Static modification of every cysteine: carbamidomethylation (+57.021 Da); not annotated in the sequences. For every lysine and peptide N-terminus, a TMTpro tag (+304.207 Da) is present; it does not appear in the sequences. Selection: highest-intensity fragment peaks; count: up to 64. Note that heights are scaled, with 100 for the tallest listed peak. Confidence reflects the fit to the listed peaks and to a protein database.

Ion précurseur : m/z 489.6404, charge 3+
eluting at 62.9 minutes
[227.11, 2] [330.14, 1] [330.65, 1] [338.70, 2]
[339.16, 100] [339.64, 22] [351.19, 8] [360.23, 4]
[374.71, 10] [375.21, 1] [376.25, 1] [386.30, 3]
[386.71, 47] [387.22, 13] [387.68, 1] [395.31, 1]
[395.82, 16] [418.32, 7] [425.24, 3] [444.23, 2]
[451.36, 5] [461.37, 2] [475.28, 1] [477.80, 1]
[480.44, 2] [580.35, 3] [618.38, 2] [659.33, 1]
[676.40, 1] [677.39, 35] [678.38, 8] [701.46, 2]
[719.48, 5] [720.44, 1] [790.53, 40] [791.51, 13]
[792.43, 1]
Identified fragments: y1+ +K (451.36); y2+ +E (580.35); y3+ +P (677.39); y3++ (339.16); y4++ +A (374.71); y5++ +T (425.24); b1+ +L (418.32); b3+ +TV (618.38); b4+ +T (719.48); b4++ (360.23); b5+ +A (790.53); b5++ (395.82); b6++ +P (444.23); b4-H2O++ (351.19); b5-H2O++ (386.71); y3+ iso1 (678.38); b4+ iso1 (720.44); b5+ iso1 (791.51)
Assignment: LTVTAPEK, near certain
Molecular formula: C54[13C]14H117N11[15N]4O19
Matched intensity: 83%
Precursor neutral mass: 1465.899 Da
Order taken from the database: T2-V3

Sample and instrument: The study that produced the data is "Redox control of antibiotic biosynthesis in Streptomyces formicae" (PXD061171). The sample analysed here came from Streptomyces formicae. Experimental condition: material: whole-cell biomass; medium: SFM agar; time: 5 days growth. Proteins were cut into peptides with trypsin. Spectra from Orbitrap Eclipse, fragmentation method CID. Fragment m/z values are accurate only to about 0.5.